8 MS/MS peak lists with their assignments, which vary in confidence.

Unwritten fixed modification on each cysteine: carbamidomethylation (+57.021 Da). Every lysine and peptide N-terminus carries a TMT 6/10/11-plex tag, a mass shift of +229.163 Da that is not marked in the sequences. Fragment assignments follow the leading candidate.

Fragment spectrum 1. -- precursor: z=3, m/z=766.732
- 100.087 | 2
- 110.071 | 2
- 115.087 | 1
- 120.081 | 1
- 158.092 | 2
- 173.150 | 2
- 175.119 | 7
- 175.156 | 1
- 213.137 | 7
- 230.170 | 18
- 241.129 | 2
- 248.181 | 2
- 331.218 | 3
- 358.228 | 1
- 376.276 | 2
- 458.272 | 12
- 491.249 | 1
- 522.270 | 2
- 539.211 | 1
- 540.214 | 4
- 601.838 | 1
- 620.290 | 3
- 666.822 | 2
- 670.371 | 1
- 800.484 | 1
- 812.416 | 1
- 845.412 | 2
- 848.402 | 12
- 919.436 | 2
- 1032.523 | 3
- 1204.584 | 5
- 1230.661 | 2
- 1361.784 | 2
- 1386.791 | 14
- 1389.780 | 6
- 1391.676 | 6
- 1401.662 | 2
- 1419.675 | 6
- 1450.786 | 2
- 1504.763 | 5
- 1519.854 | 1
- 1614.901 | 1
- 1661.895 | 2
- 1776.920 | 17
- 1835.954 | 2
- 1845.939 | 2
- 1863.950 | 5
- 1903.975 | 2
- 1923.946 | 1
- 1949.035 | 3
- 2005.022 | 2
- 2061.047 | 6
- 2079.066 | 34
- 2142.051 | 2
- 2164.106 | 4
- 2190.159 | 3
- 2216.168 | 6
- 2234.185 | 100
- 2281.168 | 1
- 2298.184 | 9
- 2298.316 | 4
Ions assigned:
175.119,y1
522.270,y4
1450.786,y11
331.218,b1
491.249,b2
620.290,b3
848.402,b5
919.436,b6
1032.523,b7
1389.780,b8
1661.895,b11
1776.920,b12
1863.950,b13
158.092,y1-NH3
458.272,y4-CH4SO
845.412,y8-CH4SO
1386.791,y11-CH4SO
1614.901,y13-CH4SO
1903.975,y15-CH4SO
1845.939,b13-H2O
1361.784,a8
1835.954,a13
2298.184,precursor
230.170,cleaved tag
Best hit: TCEIDALKGTNDSLM(ox)R - very high, 99%
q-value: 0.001
Protein: Desmin (DES, P17661)
Taxon: Homo sapiens
Specificity: one end was not made by the enzyme
Order not shown by the fragments: I4-D5, G9-N11, L14-M15

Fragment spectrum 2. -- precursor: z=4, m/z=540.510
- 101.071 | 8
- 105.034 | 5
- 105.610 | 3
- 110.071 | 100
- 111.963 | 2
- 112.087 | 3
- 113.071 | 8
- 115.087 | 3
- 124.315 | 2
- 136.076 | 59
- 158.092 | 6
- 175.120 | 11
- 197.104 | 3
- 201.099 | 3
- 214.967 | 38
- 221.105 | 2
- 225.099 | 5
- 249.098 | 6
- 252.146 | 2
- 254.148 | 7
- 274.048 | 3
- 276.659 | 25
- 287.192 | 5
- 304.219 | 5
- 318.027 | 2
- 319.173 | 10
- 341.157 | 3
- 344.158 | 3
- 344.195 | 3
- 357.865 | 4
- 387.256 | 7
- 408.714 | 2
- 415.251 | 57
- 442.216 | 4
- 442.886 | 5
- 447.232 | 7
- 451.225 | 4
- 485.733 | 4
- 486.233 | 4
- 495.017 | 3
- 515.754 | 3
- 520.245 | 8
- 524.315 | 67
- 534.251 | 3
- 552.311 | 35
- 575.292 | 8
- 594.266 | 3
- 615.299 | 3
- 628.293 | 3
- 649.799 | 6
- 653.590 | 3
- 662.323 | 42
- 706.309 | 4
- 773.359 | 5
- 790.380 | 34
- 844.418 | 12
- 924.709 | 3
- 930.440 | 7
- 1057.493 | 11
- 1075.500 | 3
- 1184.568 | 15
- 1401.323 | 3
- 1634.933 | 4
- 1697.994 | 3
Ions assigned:
175.120,y1
319.173,y3
447.232,y4
575.292,y5
662.323,y6
287.192,b1
415.251,b2
552.311,b3
276.659,b3^2
844.418,b5
451.225,b6^2
1075.500,b8
158.092,y1-NH3
773.359,y7-H2O
930.440,y8-NH3
534.251,y9-NH3^2
649.799,y12-NH3^2
442.216,b6-H2O^2
485.733,b7-H2O^2
1057.493,b8-H2O
387.256,a2
524.315,a3
197.104,SH-CO internal
225.099,SH internal
344.158,SQQ internal
101.071,imm. Q
110.071,imm. H
112.087,imm. R-NH3
136.076,imm. Y
486.233,b7-H2O^2+i
Best hit: GQHYEGSSHRQ(deam)SQQGSR - high, 85%
Protein: Cornulin (CRNN, Q9UBG3)
Taxon: Homo sapiens
Order not shown by the fragments: Y4-E5, H9-Q11, G15-S16

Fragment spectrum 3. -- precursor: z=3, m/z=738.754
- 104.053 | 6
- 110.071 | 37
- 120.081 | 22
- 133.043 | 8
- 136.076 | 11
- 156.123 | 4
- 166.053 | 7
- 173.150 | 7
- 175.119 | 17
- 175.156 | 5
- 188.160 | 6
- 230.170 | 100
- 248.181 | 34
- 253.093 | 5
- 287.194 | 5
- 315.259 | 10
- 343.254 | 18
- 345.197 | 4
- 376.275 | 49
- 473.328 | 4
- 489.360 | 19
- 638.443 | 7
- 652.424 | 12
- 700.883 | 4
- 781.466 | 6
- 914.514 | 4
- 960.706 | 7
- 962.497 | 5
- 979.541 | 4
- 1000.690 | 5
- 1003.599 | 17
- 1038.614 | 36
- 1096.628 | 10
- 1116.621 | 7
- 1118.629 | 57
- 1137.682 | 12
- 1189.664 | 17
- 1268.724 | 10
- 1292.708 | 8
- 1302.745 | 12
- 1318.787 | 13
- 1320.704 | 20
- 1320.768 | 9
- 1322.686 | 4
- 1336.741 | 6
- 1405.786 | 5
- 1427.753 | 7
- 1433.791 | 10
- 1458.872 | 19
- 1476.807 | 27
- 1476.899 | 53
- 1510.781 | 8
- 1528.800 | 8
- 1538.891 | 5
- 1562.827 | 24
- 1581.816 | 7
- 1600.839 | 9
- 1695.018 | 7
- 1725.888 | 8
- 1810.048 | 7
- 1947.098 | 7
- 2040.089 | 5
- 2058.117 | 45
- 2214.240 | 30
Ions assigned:
376.275,y1
489.360,y2
652.424,y3
781.466,y4
1096.628,y7
287.194,b1
1003.599,b5
1118.629,b6
1189.664,b7
1320.704,b8
1433.791,b9
1562.827,b10
1725.888,b11
1292.708,a8
1405.786,a9
2214.240,precursor
104.053,imm. M
136.076,imm. Y
230.170,cleaved tag
Best hit: GMLKDN(deam)AMLEYLK - very high, 99%
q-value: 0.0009
Protein: Ezrin (EZR, P15311)
Taxon: Homo sapiens
Order not shown by the fragments: M2-D5

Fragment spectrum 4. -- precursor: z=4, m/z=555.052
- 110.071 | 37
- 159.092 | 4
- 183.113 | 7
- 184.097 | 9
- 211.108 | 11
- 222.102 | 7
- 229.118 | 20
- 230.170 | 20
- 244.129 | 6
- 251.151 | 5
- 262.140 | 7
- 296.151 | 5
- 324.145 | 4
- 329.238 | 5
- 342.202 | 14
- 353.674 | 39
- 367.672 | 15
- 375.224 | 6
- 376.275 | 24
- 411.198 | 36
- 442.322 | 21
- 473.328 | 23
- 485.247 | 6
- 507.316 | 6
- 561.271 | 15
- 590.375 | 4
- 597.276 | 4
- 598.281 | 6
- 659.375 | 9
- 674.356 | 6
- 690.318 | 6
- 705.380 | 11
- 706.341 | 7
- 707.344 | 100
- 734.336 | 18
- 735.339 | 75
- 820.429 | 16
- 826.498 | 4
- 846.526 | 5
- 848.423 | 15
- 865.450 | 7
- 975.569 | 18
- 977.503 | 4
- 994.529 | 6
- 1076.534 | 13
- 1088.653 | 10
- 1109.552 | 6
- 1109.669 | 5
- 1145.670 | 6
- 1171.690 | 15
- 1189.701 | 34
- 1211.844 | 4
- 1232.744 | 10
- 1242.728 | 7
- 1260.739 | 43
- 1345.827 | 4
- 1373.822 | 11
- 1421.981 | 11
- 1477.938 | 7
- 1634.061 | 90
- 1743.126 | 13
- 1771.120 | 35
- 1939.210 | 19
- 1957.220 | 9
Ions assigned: none made
Best hit: unidentified

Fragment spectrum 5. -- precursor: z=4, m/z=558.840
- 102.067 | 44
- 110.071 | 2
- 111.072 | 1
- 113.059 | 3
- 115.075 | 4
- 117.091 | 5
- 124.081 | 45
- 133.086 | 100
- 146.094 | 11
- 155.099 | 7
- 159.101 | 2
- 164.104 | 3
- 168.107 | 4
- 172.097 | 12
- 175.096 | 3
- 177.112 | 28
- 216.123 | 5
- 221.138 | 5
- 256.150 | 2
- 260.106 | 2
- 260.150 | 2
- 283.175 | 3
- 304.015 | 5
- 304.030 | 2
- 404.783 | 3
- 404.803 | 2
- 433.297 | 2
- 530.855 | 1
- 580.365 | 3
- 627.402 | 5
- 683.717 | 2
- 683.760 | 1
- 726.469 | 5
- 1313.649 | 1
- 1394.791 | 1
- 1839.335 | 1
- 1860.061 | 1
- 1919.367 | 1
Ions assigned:
433.297,y2
580.365,y3
627.402,b4
726.469,b5
Best hit: LLGNVLVCVLARN(deam)FGK - very low, 30%; else LLGNVLVCVLARNFGK isolated at M+1 - very low, 30%
Either deamidation, or the instrument picked a heavier isotope.

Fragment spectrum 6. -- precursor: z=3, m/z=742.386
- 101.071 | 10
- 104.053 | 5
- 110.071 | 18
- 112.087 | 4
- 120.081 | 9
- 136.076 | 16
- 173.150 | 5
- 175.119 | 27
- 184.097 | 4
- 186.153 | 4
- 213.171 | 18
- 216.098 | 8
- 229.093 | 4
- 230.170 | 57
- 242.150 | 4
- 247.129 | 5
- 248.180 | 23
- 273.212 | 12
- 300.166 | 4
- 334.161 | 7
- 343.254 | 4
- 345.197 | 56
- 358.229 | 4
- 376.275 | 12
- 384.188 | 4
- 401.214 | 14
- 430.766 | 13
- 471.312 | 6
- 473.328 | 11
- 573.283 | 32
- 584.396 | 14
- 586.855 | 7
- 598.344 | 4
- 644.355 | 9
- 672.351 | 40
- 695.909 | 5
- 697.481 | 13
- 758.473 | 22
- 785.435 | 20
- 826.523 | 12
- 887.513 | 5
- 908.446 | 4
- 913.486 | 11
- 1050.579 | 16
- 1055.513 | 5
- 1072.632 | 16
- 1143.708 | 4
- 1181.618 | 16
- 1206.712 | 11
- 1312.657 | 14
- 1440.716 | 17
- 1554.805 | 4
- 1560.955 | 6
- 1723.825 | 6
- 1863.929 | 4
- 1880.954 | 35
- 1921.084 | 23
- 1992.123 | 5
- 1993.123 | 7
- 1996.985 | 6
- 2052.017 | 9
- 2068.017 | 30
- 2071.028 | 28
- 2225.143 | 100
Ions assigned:
175.119,y1
401.214,y3
758.473,y4
887.513,y5
1050.579,y6
1181.618,y7
1312.657,y8
1440.716,y9
1880.954,y14
345.197,b1
573.283,b4
672.351,b5
785.435,b6
913.486,b7
384.188,y3-NH3
1863.929,y14-NH3
644.355,a5
2225.143,precursor
229.093,GGN internal
101.071,imm. Q
104.053,imm. M
112.087,imm. R-NH3
136.076,imm. Y
230.170,cleaved tag
Best hit: N(deam)GGNVLQMMYEKPER - very high, 99%
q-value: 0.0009
Protein: Deoxycytidine kinase (DCK, P27707)
Taxon: Homo sapiens
Order not shown by the fragments: G2-N4, P13-E14

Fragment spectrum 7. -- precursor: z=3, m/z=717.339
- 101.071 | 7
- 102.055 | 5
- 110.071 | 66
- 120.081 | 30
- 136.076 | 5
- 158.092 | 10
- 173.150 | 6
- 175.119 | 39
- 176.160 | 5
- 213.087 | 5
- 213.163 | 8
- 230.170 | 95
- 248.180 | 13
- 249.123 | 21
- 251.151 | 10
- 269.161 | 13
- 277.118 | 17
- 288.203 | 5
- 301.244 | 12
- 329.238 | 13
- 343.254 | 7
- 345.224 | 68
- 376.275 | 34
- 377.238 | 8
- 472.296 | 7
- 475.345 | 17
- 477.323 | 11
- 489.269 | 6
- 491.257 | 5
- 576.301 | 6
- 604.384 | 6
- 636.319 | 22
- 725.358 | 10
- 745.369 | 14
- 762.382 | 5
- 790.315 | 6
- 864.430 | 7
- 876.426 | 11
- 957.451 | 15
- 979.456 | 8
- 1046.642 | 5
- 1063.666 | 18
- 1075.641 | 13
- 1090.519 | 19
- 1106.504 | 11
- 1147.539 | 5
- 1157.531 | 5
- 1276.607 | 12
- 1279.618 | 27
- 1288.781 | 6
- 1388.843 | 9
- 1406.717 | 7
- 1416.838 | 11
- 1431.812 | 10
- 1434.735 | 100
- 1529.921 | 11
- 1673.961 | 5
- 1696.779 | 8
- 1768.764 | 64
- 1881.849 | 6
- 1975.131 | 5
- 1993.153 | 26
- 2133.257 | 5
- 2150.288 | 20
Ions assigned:
269.161,y2
377.238,b1
636.319,b4
864.430,b6
979.456,b7
1768.764,b13
1881.849,b14
251.151,y2-H2O
101.071,imm. Q
102.055,imm. E
110.071,imm. H
120.081,imm. F
230.170,cleaved tag
Best hit: FSGDLDDQTCREDLHI - moderate, 75%

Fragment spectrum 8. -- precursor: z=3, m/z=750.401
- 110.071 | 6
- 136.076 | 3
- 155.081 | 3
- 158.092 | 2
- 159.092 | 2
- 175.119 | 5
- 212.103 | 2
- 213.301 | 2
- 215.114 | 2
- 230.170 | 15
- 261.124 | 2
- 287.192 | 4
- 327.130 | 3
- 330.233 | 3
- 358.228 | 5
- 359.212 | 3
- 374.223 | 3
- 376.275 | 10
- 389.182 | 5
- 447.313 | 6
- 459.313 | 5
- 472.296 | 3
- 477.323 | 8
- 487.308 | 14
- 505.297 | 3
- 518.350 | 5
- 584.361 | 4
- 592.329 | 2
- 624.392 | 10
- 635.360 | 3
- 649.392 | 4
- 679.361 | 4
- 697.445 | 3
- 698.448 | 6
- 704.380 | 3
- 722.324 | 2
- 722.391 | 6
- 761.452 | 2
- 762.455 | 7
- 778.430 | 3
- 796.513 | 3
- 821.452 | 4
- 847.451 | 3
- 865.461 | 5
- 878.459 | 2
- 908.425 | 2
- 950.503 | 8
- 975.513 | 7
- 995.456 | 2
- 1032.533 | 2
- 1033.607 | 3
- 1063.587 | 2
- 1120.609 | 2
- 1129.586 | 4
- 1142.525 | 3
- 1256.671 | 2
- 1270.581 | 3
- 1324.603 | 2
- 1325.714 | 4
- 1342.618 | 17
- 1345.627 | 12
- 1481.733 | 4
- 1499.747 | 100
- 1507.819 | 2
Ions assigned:
376.275,y1
447.313,y2
518.350,y3
649.392,y4
878.459,y7
975.513,y8
1032.533,y9
1129.586,y10
359.212,b1
472.296,b2
635.360,b3
722.391,b4
821.452,b5
950.503,b6
1063.587,b7
1120.609,b8
704.380,b4-H2O
1256.671,b10-H2O
212.103,GPG internal
327.130,PGGD internal
136.076,imm. Y
230.170,cleaved tag
Best hit: ELYSVELGPGPGGDMAAK - very high, 99%
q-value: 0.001
Protein: Potassium-transporting ATPase alpha chain 1 (ATP4A, P20648)
Taxon: Homo sapiens
Specificity: one end was not made by the enzyme
Order not shown by the fragments: G12-D14

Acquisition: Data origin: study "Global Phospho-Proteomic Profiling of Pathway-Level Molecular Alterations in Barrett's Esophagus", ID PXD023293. Sample origin: Homo sapiens. enzyme=trypsin. The peptides were measured on Q Exactive HF-X. Peaks come from MaxQuant's processed lists, in which most multiply charged fragments are given as 1+.